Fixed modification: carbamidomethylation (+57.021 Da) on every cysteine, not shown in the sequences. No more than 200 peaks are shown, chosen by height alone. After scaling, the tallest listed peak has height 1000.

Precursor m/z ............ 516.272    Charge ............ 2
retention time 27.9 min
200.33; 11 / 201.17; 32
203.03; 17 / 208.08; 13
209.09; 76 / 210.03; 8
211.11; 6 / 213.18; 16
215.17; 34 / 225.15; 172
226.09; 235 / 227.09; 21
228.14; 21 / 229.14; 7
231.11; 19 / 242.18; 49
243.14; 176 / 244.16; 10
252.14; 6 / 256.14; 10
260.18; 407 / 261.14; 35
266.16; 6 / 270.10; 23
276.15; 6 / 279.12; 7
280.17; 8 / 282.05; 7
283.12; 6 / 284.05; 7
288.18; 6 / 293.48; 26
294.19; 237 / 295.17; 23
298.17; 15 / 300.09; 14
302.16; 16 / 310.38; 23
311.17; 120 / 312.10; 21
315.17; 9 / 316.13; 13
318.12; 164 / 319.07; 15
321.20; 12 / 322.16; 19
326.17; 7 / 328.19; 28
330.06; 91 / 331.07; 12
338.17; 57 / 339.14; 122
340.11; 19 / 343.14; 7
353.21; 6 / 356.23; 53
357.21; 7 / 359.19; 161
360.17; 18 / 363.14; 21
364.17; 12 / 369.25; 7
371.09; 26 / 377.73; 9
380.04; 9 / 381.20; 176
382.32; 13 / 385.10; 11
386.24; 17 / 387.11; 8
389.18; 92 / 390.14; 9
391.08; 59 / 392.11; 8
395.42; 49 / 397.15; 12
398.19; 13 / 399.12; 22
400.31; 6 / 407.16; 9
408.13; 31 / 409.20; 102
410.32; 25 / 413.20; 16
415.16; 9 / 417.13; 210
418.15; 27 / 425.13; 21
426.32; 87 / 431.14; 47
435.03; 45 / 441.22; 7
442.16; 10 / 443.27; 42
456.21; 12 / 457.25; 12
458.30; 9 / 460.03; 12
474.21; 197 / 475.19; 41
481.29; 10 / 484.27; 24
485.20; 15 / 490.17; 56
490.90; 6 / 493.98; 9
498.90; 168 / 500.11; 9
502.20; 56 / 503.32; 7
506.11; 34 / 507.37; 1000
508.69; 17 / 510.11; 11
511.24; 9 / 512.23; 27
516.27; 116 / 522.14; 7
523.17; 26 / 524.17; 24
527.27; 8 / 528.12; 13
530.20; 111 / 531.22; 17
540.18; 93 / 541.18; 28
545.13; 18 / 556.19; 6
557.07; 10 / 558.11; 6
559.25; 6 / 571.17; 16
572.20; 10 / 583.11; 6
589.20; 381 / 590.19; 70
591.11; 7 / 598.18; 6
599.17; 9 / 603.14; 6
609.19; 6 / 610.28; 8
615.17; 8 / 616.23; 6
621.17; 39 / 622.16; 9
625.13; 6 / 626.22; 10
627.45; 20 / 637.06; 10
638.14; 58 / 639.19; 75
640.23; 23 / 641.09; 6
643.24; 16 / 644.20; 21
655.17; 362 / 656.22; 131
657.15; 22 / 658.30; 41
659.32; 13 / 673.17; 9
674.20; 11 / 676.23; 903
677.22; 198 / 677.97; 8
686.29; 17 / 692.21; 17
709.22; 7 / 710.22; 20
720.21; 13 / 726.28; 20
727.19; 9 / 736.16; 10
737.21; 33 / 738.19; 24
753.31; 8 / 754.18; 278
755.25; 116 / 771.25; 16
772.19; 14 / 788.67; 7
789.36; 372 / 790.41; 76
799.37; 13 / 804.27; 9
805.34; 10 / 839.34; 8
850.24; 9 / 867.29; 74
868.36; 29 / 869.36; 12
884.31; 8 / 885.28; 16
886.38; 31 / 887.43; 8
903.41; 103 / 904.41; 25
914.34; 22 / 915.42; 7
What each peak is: [(260.18, "y2 +IK"), (359.19, "y3 +V"), (474.21, "y4 +D"), (589.20, "y5 +D"), (676.23, "y6 +S"), (789.36, "y7 +L"), (903.41, "y8 +N"), (356.23, "b3 +QNL"), (658.30, "y6-18"), (886.38, "y8-17"), (225.15, "b2-18"), (226.09, "b2-17"), (338.17, "b3-18"), (339.14, "b3-17"), (425.13, "b4-18"), (540.18, "b5-18"), (655.17, "b6-18"), (754.18, "b7-18"), (867.29, "b8-18"), (328.19, "a3"), (530.20, "a5"), (243.14, "b2 or y2-17"), (507.37, "precursor-18^2"), (357.21, "b3 isotope"), (360.17, "y3 isotope"), (475.19, "y4 isotope"), (590.19, "y5 isotope"), (659.32, "y6-18 isotope"), (677.22, "y6 isotope"), (790.41, "y7 isotope"), (887.43, "y8-17 isotope"), (904.41, "y8 isotope")]
Sequence: QNLSDDVIK
Certainty: 0.99
Molecular formula: C43H74N12O17; Calculated monoisotopic mass: 1030.5295 Da; Protein match: ABC transporter guanosine-binding protein NupN (nupN, O05252); Location: 323-331; Stretches of unproven order: I8-K9

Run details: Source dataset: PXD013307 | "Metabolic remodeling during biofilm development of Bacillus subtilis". The sample was obtained from Bacillus subtilis subsp. subtilis NCIB 3610 = ATCC 6051 = DSM 10. Experimental condition: strain: NCIB 3610; material: pellicle biofilm cells; time: 28 h. Peptides were generated by digestion with trypsin. Fragmentation was done with HCD. The fragment scans are low resolution (about ±0.5 m/z).